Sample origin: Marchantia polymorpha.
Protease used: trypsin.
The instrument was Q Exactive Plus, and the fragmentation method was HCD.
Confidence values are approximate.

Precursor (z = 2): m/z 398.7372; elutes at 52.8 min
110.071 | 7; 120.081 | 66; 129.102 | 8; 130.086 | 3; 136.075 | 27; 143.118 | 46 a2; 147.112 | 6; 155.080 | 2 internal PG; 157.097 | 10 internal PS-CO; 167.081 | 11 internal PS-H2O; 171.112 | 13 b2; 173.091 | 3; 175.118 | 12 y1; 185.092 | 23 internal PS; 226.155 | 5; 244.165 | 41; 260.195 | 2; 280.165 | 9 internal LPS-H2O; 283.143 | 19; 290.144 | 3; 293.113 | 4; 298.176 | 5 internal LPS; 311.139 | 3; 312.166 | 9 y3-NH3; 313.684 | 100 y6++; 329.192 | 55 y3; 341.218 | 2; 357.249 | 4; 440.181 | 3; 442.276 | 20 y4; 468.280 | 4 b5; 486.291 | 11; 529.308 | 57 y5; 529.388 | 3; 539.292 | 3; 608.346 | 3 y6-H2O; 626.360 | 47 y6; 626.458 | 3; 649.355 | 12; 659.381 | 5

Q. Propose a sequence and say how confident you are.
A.
* GLPSIPGR - very high, 99%